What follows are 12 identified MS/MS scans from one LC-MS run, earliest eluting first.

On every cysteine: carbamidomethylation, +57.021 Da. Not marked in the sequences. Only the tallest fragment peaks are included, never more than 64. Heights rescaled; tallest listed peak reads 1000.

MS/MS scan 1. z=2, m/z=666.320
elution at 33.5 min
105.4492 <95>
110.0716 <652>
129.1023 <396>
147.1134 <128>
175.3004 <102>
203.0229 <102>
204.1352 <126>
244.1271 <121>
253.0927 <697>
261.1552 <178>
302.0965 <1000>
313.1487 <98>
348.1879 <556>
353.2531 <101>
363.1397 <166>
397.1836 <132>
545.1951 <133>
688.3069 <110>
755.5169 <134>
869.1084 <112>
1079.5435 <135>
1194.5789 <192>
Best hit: HDQAQQYLSGGK (prob. 0.99)
Explained intensity: 61%
Protein's organism: Liquorilactobacillus hordei
Annotated peaks:
105.4492 <95> "unknown"
110.0716 <652> "immonium H"
129.1023 <396> "y1-H2O"
147.1134 <128> "y1"
175.3004 <102> "unknown"
203.0229 <102> "unknown"
204.1352 <126> "y2"
244.1271 <121> "y3-NH3"
253.0927 <697> "b2"
261.1552 <178> "y3"
302.0965 <1000> "unknown"
313.1487 <98> "unknown"
348.1879 <556> "y4"
353.2531 <101> "unknown"
363.1397 <166> "b3-H2O"
397.1836 <132> "unknown"
545.1951 <133> "unknown"
688.3069 <110> "unknown"
755.5169 <134> "unknown"
869.1084 <112> "unknown"
1079.5435 <135> "y10"
1194.5789 <192> "y11"

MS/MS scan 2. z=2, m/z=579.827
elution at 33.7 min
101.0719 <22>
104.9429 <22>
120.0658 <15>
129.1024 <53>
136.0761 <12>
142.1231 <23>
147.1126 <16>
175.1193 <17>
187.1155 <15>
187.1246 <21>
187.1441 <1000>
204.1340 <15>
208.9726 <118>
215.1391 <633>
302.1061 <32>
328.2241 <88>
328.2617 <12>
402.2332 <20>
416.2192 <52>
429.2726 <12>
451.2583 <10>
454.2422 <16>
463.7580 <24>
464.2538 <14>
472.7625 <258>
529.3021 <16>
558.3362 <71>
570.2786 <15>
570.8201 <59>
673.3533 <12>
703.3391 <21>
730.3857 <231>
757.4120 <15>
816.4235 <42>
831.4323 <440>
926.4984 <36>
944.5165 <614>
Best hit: TILTGDRPTGK (prob. 0.99)
Explained intensity: 90%
Annotated peaks:
101.0719 <22> "unknown"
104.9429 <22> "unknown"
120.0658 <15> "unknown"
129.1024 <53> "y1-H2O"
136.0761 <12> "unknown"
142.1231 <23> "unknown"
147.1126 <16> "y1"
175.1193 <17> "unknown"
187.1155 <15> "unknown"
187.1246 <21> "unknown"
187.1441 <1000> "a2"
204.1340 <15> "y2"
208.9726 <118> "unknown"
215.1391 <633> "b2"
302.1061 <32> "unknown"
328.2241 <88> "b3"
328.2617 <12> "unknown"
402.2332 <20> "y4"
416.2192 <52> "y8^2+"
429.2726 <12> "b4"
451.2583 <10> "unknown"
454.2422 <16> "unknown"
463.7580 <24> "y9-H2O^2+"
464.2538 <14> "y9-NH3^2+"
472.7625 <258> "y9^2+"
529.3021 <16> "y10^2+"
558.3362 <71> "y5"
570.2786 <15> "unknown"
570.8201 <59> "precursor-H2O^2+"
673.3533 <12> "unknown"
703.3391 <21> "unknown"
730.3857 <231> "y7"
757.4120 <15> "b7"
816.4235 <42> "unknown"
831.4323 <440> "y8"
926.4984 <36> "y9-H2O"
944.5165 <614> "y9"

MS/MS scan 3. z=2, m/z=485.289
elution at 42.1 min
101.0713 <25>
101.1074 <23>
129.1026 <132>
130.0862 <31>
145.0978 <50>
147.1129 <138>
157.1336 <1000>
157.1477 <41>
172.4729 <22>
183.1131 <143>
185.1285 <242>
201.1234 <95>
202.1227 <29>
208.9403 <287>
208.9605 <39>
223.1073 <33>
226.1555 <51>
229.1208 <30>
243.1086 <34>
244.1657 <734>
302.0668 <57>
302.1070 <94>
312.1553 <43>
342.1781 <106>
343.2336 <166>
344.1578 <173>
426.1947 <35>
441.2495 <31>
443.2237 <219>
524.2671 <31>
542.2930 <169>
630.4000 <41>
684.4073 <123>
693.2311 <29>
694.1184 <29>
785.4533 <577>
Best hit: AITNQVVPK (prob. 0.99)
Explained intensity: 74%
Protein's organism: Liquorilactobacillus hordei
Annotated peaks:
101.0713 <25> "immonium Q"
101.1074 <23> "immonium K"
129.1026 <132> "y1-H2O"
130.0862 <31> "y1-NH3"
145.0978 <50> "unknown"
147.1129 <138> "y1"
157.1336 <1000> "a2"
157.1477 <41> "unknown"
172.4729 <22> "unknown"
183.1131 <143> "unknown"
185.1285 <242> "b2"
201.1234 <95> "unknown"
202.1227 <29> "unknown"
208.9403 <287> "unknown"
208.9605 <39> "unknown"
223.1073 <33> "unknown"
226.1555 <51> "y2-H2O"
229.1208 <30> "unknown"
243.1086 <34> "NQ internal"
244.1657 <734> "y2"
302.0668 <57> "unknown"
302.1070 <94> "unknown"
312.1553 <43> "unknown"
342.1781 <106> "NQV internal"
343.2336 <166> "y3"
344.1578 <173> "TNQ internal"
426.1947 <35> "unknown"
441.2495 <31> "unknown"
443.2237 <219> "TNQV internal"
524.2671 <31> "unknown"
542.2930 <169> "unknown"
630.4000 <41> "unknown"
684.4073 <123> "y6"
693.2311 <29> "unknown"
694.1184 <29> "unknown"
785.4533 <577> "y7"

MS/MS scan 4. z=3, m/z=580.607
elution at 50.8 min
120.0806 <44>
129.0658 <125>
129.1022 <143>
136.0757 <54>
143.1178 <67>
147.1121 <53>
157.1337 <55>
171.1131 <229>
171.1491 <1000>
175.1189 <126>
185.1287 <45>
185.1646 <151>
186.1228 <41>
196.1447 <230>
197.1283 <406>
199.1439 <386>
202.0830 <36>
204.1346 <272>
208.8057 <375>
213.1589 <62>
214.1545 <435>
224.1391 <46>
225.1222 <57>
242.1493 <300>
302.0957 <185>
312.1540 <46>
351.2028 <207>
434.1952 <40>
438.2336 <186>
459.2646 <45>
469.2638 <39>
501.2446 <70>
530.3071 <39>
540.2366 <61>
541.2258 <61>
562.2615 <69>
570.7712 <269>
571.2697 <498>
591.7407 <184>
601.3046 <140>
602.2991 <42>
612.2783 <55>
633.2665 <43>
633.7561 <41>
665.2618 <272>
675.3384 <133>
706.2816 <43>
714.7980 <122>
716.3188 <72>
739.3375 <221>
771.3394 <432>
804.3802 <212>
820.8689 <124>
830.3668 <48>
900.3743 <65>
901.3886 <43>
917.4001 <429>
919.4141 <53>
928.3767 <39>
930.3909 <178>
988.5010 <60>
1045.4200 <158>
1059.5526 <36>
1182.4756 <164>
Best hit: VVLVM[Oxidation]HDGENEYYR (prob. 0.99)
Explained intensity: 38%
Annotated peaks:
120.0806 <44> "unknown"
129.0658 <125> "unknown"
129.1022 <143> "unknown"
136.0757 <54> "immonium Y"
143.1178 <67> "unknown"
147.1121 <53> "unknown"
157.1337 <55> "unknown"
171.1131 <229> "unknown"
171.1491 <1000> "a2"
175.1189 <126> "y1"
185.1287 <45> "unknown"
185.1646 <151> "unknown"
186.1228 <41> "unknown"
196.1447 <230> "unknown"
197.1283 <406> "unknown"
199.1439 <386> "b2"
202.0830 <36> "unknown"
204.1346 <272> "unknown"
208.8057 <375> "unknown"
213.1589 <62> "unknown"
214.1545 <435> "unknown"
224.1391 <46> "unknown"
225.1222 <57> "unknown"
242.1493 <300> "unknown"
302.0957 <185> "DGE internal"
312.1540 <46> "unknown"
351.2028 <207> "unknown"
434.1952 <40> "unknown"
438.2336 <186> "unknown"
459.2646 <45> "VLVM[Oxidation] internal"
469.2638 <39> "unknown"
501.2446 <70> "y3"
530.3071 <39> "unknown"
540.2366 <61> "unknown"
541.2258 <61> "unknown"
562.2615 <69> "unknown"
570.7712 <269> "unknown"
571.2697 <498> "unknown"
591.7407 <184> "y9^2+"
601.3046 <140> "unknown"
602.2991 <42> "unknown"
612.2783 <55> "y4-H2O"
633.2665 <43> "unknown"
633.7561 <41> "unknown"
665.2618 <272> "y10^2+"
675.3384 <133> "unknown"
706.2816 <43> "y11-NH3^2+"
714.7980 <122> "y11^2+"
716.3188 <72> "unknown"
739.3375 <221> "y12-CH4SO^2+"
771.3394 <432> "y12^2+"
804.3802 <212> "unknown"
820.8689 <124> "y13^2+"
830.3668 <48> "unknown"
900.3743 <65> "unknown"
901.3886 <43> "unknown"
917.4001 <429> "unknown"
919.4141 <53> "unknown"
928.3767 <39> "unknown"
930.3909 <178> "y7"
988.5010 <60> "unknown"
1045.4200 <158> "y8"
1059.5526 <36> "unknown"
1182.4756 <164> "y9"

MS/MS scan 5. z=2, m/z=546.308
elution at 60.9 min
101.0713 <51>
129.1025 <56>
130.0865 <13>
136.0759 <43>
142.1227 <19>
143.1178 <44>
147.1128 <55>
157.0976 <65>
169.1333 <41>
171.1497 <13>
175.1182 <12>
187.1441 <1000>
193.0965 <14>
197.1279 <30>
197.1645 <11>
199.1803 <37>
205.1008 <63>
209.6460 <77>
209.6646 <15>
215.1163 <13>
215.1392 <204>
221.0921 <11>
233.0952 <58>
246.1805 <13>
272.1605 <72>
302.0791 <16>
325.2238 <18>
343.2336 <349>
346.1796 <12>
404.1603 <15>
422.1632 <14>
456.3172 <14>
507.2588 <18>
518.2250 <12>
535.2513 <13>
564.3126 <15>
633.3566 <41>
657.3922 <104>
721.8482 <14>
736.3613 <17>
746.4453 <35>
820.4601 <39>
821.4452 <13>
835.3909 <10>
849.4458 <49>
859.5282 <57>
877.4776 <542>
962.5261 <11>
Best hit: TLGYSNIPVK (prob. 0.99)
Explained intensity: 75%
Protein's organism: Liquorilactobacillus hordei
Annotated peaks:
101.0713 <51> "unknown"
129.1025 <56> "y1-H2O"
130.0865 <13> "y1-NH3"
136.0759 <43> "immonium Y"
142.1227 <19> "unknown"
143.1178 <44> "unknown"
147.1128 <55> "y1"
157.0976 <65> "unknown"
169.1333 <41> "unknown"
171.1497 <13> "unknown"
175.1182 <12> "unknown"
187.1441 <1000> "a2"
193.0965 <14> "GY-CO internal"
197.1279 <30> "b2-H2O"
197.1645 <11> "unknown"
199.1803 <37> "unknown"
205.1008 <63> "unknown"
209.6460 <77> "unknown"
209.6646 <15> "unknown"
215.1163 <13> "unknown"
215.1392 <204> "b2"
221.0921 <11> "GY internal"
233.0952 <58> "unknown"
246.1805 <13> "y2"
272.1605 <72> "b3"
302.0791 <16> "unknown"
325.2238 <18> "y3-H2O"
343.2336 <349> "y3"
346.1796 <12> "unknown"
404.1603 <15> "unknown"
422.1632 <14> "unknown"
456.3172 <14> "y4"
507.2588 <18> "unknown"
518.2250 <12> "unknown"
535.2513 <13> "unknown"
564.3126 <15> "unknown"
633.3566 <41> "unknown"
657.3922 <104> "y6"
721.8482 <14> "unknown"
736.3613 <17> "unknown"
746.4453 <35> "unknown"
820.4601 <39> "y7"
821.4452 <13> "unknown"
835.3909 <10> "unknown"
849.4458 <49> "unknown"
859.5282 <57> "unknown"
877.4776 <542> "y8"
962.5261 <11> "unknown"
Likely interfering peptide: TMLIVNTATK/2 at m/z 546.31, with b2 (233.0952) | b3 (346.1796) | y6 (633.3566) | y7 (746.4453) | y8 (859.5282)

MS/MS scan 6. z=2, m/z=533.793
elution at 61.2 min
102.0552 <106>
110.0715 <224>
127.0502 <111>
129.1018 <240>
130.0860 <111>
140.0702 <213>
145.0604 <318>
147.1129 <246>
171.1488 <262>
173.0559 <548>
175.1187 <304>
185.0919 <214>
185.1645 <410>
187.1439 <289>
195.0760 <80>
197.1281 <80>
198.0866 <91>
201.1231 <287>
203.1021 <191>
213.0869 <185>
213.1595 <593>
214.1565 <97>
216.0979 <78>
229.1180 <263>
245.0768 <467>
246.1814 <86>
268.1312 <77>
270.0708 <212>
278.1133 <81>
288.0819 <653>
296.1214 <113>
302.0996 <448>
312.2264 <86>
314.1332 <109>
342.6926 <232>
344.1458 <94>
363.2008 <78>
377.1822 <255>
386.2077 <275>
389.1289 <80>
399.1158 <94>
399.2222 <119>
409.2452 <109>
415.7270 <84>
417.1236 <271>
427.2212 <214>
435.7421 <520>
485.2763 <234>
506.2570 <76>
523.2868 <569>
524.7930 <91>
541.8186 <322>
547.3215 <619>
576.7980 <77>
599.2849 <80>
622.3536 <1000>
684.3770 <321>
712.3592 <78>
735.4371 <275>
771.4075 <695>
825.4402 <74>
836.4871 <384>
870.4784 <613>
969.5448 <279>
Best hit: ETTLVNYVK (prob. 0.99)
Explained intensity: 26%
Protein's organism: Liquorilactobacillus hordei
Annotated peaks:
102.0552 <106> "a1"
110.0715 <224> "unknown"
127.0502 <111> "unknown"
129.1018 <240> "y1-H2O"
130.0860 <111> "y1-NH3"
140.0702 <213> "unknown"
145.0604 <318> "unknown"
147.1129 <246> "y1"
171.1488 <262> "unknown"
173.0559 <548> "unknown"
175.1187 <304> "unknown"
185.0919 <214> "unknown"
185.1645 <410> "unknown"
187.1439 <289> "unknown"
195.0760 <80> "unknown"
197.1281 <80> "unknown"
198.0866 <91> "unknown"
201.1231 <287> "unknown"
203.1021 <191> "a2"
213.0869 <185> "b2-H2O"
213.1595 <593> "unknown"
214.1565 <97> "unknown"
216.0979 <78> "unknown"
229.1180 <263> "unknown"
245.0768 <467> "unknown"
246.1814 <86> "y2"
268.1312 <77> "unknown"
270.0708 <212> "unknown"
278.1133 <81> "unknown"
288.0819 <653> "unknown"
296.1214 <113> "unknown"
302.0996 <448> "unknown"
312.2264 <86> "unknown"
314.1332 <109> "b3-H2O"
342.6926 <232> "unknown"
344.1458 <94> "unknown"
363.2008 <78> "unknown"
377.1822 <255> "VNY internal"
386.2077 <275> "unknown"
389.1289 <80> "unknown"
399.1158 <94> "unknown"
399.2222 <119> "unknown"
409.2452 <109> "y3"
415.7270 <84> "unknown"
417.1236 <271> "unknown"
427.2212 <214> "b4-H2O"
435.7421 <520> "unknown"
485.2763 <234> "unknown"
506.2570 <76> "y4-NH3"
523.2868 <569> "y4"
524.7930 <91> "unknown"
541.8186 <322> "unknown"
547.3215 <619> "unknown"
576.7980 <77> "unknown"
599.2849 <80> "unknown"
622.3536 <1000> "y5"
684.3770 <321> "unknown"
712.3592 <78> "unknown"
735.4371 <275> "y6"
771.4075 <695> "unknown"
825.4402 <74> "unknown"
836.4871 <384> "y7"
870.4784 <613> "unknown"
969.5448 <279> "unknown"

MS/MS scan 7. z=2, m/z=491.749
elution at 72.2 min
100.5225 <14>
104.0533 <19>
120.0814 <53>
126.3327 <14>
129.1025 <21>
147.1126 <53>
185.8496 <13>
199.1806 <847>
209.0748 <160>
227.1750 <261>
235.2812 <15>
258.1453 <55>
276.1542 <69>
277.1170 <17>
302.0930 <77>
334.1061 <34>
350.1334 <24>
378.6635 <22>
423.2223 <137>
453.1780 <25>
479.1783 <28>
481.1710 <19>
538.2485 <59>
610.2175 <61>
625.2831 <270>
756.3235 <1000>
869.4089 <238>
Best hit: LLMSDFEK (prob. 0.99)
Explained intensity: 90%
Protein's organism: Liquorilactobacillus hordei
Annotated peaks:
100.5225 <14> "unknown"
104.0533 <19> "immonium M"
120.0814 <53> "immonium F"
126.3327 <14> "unknown"
129.1025 <21> "y1-H2O"
147.1126 <53> "y1"
185.8496 <13> "unknown"
199.1806 <847> "a2"
209.0748 <160> "unknown"
227.1750 <261> "b2"
235.2812 <15> "unknown"
258.1453 <55> "y2-H2O"
276.1542 <69> "y2"
277.1170 <17> "FE internal"
302.0930 <77> "unknown"
334.1061 <34> "MSD internal"
350.1334 <24> "SDF internal"
378.6635 <22> "y6^2+"
423.2223 <137> "y3"
453.1780 <25> "unknown"
479.1783 <28> "SDFE internal"
481.1710 <19> "MSDF internal"
538.2485 <59> "y4"
610.2175 <61> "unknown"
625.2831 <270> "y5"
756.3235 <1000> "y6"
869.4089 <238> "y7"

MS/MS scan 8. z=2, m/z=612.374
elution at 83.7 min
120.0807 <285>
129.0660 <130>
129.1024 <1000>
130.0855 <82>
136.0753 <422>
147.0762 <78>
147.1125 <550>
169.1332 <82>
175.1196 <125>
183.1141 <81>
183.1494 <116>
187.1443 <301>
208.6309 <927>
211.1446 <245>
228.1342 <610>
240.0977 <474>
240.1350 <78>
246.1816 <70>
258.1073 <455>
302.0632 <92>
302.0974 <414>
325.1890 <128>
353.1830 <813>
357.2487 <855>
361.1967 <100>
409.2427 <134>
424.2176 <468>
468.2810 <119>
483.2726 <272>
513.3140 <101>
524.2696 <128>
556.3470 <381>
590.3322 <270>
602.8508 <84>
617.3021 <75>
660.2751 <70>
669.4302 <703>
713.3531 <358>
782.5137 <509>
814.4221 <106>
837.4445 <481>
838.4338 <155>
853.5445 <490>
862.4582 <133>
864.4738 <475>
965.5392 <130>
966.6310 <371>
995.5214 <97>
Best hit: EQLAILAQPLK (prob. 0.99)
Explained intensity: 52%
Protein's organism: Liquorilactobacillus hordei
Annotated peaks:
120.0807 <285> "unknown"
129.0660 <130> "unknown"
129.1024 <1000> "y1-H2O"
130.0855 <82> "y1-NH3"
136.0753 <422> "unknown"
147.0762 <78> "unknown"
147.1125 <550> "y1"
169.1332 <82> "unknown"
175.1196 <125> "unknown"
183.1141 <81> "unknown"
183.1494 <116> "PL-CO internal"
187.1443 <301> "unknown"
208.6309 <927> "unknown"
211.1446 <245> "PL internal"
228.1342 <610> "unknown"
240.0977 <474> "b2-H2O"
240.1350 <78> "unknown"
246.1816 <70> "unknown"
258.1073 <455> "b2"
302.0632 <92> "unknown"
302.0974 <414> "unknown"
325.1890 <128> "unknown"
353.1830 <813> "b3-H2O"
357.2487 <855> "y3"
361.1967 <100> "unknown"
409.2427 <134> "unknown"
424.2176 <468> "b4-H2O"
468.2810 <119> "y4-NH3"
483.2726 <272> "unknown"
513.3140 <101> "unknown"
524.2696 <128> "unknown"
556.3470 <381> "y5"
590.3322 <270> "unknown"
602.8508 <84> "unknown"
617.3021 <75> "unknown"
660.2751 <70> "unknown"
669.4302 <703> "y6"
713.3531 <358> "unknown"
782.5137 <509> "y7"
814.4221 <106> "unknown"
837.4445 <481> "unknown"
838.4338 <155> "unknown"
853.5445 <490> "y8"
862.4582 <133> "unknown"
864.4738 <475> "unknown"
965.5392 <130> "unknown"
966.6310 <371> "y9"
995.5214 <97> "unknown"

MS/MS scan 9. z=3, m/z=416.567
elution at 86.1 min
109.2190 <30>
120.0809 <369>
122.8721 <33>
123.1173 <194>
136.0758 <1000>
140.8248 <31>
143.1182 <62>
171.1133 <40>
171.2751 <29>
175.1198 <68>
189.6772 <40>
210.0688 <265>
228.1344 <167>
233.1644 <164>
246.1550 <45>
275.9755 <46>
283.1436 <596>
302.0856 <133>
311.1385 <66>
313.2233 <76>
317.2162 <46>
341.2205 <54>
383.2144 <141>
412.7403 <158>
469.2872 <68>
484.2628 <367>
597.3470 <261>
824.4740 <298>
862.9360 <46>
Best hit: YFLGGLLTHAR (prob. 0.99)
Explained intensity: 77%
Protein's organism: Liquorilactobacillus hordei
Annotated peaks:
109.2190 <30> "unknown"
120.0809 <369> "immonium F"
122.8721 <33> "unknown"
123.1173 <194> "unknown"
136.0758 <1000> "immonium Y"
140.8248 <31> "unknown"
143.1182 <62> "LG-CO internal"
171.1133 <40> "LG internal"
171.2751 <29> "unknown"
175.1198 <68> "y1"
189.6772 <40> "unknown"
210.0688 <265> "unknown"
228.1344 <167> "LGG internal"
233.1644 <164> "unknown"
246.1550 <45> "y2"
275.9755 <46> "unknown"
283.1436 <596> "a2"
302.0856 <133> "unknown"
311.1385 <66> "b2"
313.2233 <76> "unknown"
317.2162 <46> "unknown"
341.2205 <54> "LGGL internal"
383.2144 <141> "y3"
412.7403 <158> "y8^2+"
469.2872 <68> "y9^2+"
484.2628 <367> "y4"
597.3470 <261> "y5"
824.4740 <298> "y8"
862.9360 <46> "unknown"

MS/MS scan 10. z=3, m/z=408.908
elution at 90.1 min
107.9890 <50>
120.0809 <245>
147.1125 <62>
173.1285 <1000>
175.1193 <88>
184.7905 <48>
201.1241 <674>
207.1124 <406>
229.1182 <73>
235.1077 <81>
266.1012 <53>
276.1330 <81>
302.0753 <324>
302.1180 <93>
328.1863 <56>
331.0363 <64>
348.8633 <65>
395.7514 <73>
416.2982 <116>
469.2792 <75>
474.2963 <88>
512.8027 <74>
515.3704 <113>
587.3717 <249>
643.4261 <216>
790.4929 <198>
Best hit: SLSFFQVLKR (prob. 0.99)
Explained intensity: 72%
Protein's organism: Liquorilactobacillus hordei
Annotated peaks:
107.9890 <50> "unknown"
120.0809 <245> "immonium F"
147.1125 <62> "unknown"
173.1285 <1000> "a2"
175.1193 <88> "y1"
184.7905 <48> "unknown"
201.1241 <674> "b2"
207.1124 <406> "SF-CO internal"
229.1182 <73> "unknown"
235.1077 <81> "SF internal"
266.1012 <53> "unknown"
276.1330 <81> "FQ internal"
302.0753 <324> "unknown"
302.1180 <93> "unknown"
328.1863 <56> "unknown"
331.0363 <64> "unknown"
348.8633 <65> "unknown"
395.7514 <73> "y6^2+"
416.2982 <116> "y3"
469.2792 <75> "unknown"
474.2963 <88> "unknown"
512.8027 <74> "y8^2+"
515.3704 <113> "y4"
587.3717 <249> "unknown"
643.4261 <216> "y5"
790.4929 <198> "y6"

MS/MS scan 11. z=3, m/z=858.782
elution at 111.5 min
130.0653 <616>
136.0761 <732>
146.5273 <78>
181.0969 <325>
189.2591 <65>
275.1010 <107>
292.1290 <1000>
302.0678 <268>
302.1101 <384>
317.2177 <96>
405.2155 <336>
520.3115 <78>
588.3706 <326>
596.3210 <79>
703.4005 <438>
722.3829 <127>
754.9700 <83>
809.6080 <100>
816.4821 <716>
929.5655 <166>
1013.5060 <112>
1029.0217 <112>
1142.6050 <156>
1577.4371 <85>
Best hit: YQILTQHEPFEMQILDTGLGIK (prob. 0.90)
Explained intensity: 64%
Protein's organism: Liquorilactobacillus hordei
Annotated peaks:
130.0653 <616> "unknown"
136.0761 <732> "immonium Y"
146.5273 <78> "unknown"
181.0969 <325> "unknown"
189.2591 <65> "unknown"
275.1010 <107> "b2-NH3"
292.1290 <1000> "b2"
302.0678 <268> "unknown"
302.1101 <384> "unknown"
317.2177 <96> "y3"
405.2155 <336> "b3"
520.3115 <78> "y10-H2O^2+"
588.3706 <326> "y6"
596.3210 <79> "unknown"
703.4005 <438> "y7"
722.3829 <127> "unknown"
754.9700 <83> "unknown"
809.6080 <100> "unknown"
816.4821 <716> "y8"
929.5655 <166> "y9"
1013.5060 <112> "b8"
1029.0217 <112> "y18^2+"
1142.6050 <156> "unknown"
1577.4371 <85> "unknown"

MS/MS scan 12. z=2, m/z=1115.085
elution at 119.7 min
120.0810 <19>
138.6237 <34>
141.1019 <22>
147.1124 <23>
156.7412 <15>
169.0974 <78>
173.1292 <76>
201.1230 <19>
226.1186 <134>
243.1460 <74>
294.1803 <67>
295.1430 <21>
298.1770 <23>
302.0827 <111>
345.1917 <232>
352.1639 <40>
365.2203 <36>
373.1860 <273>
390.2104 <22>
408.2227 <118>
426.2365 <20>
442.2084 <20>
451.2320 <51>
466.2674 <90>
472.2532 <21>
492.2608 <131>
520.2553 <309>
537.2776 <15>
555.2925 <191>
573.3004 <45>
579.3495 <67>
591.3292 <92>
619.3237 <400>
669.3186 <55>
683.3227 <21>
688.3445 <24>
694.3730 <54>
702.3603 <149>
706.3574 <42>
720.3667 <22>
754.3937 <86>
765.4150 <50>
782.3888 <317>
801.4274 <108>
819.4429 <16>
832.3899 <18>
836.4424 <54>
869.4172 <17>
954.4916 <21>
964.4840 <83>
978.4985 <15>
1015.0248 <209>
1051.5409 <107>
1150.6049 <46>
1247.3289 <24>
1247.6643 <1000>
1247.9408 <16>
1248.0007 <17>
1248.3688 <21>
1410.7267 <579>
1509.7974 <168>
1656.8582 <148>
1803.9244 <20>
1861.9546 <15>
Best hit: SIPAGFFVYPVSQAADITAFK (prob. 0.99)
Explained intensity: 77%
Protein's organism: Liquorilactobacillus hordei
Annotated peaks:
120.0810 <19> "immonium F"
138.6237 <34> "unknown"
141.1019 <22> "PA-CO internal"
147.1124 <23> "y1"
156.7412 <15> "unknown"
169.0974 <78> "PA internal"
173.1292 <76> "a2"
201.1230 <19> "b2"
226.1186 <134> "PAG internal"
243.1460 <74> "unknown"
294.1803 <67> "y2"
295.1430 <21> "FF internal"
298.1770 <23> "b3"
302.0827 <111> "unknown"
345.1917 <232> "unknown"
352.1639 <40> "GFF internal"
365.2203 <36> "y3"
373.1860 <273> "PAGF internal"
390.2104 <22> "unknown"
408.2227 <118> "b5-H2O"
426.2365 <20> "b5"
442.2084 <20> "unknown"
451.2320 <51> "GFFV internal"
466.2674 <90> "y4"
472.2532 <21> "unknown"
492.2608 <131> "unknown"
520.2553 <309> "PAGFF internal"
537.2776 <15> "unknown"
555.2925 <191> "b6-H2O"
573.3004 <45> "b6"
579.3495 <67> "y5"
591.3292 <92> "unknown"
619.3237 <400> "PAGFFV internal"
669.3186 <55> "unknown"
683.3227 <21> "unknown"
688.3445 <24> "unknown"
694.3730 <54> "y6"
702.3603 <149> "b7-H2O"
706.3574 <42> "unknown"
720.3667 <22> "b7"
754.3937 <86> "unknown"
765.4150 <50> "y7"
782.3888 <317> "unknown"
801.4274 <108> "b8-H2O"
819.4429 <16> "b8"
832.3899 <18> "unknown"
836.4424 <54> "y8"
869.4172 <17> "unknown"
954.4916 <21> "unknown"
964.4840 <83> "b9-H2O"
978.4985 <15> "unknown"
1015.0248 <209> "y19^2+"
1051.5409 <107> "y10"
1150.6049 <46> "y11"
1247.3289 <24> "unknown"
1247.6643 <1000> "y12"
1247.9408 <16> "unknown"
1248.0007 <17> "unknown"
1248.3688 <21> "unknown"
1410.7267 <579> "y13"
1509.7974 <168> "y14"
1656.8582 <148> "y15"
1803.9244 <20> "y16"
1861.9546 <15> "unknown"

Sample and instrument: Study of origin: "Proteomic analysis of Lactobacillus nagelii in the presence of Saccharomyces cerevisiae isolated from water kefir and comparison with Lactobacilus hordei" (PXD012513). Conditions of this sample: organism: Liquorilactobacillus hordei; strain: TMW 1.1822; material: whole culture cells; treatment: none (single culture); time: 10 hour; medium: water kefir medium. Protein digestion was performed with trypsin. Spectra from Q Exactive HF, fragmentation method HCD.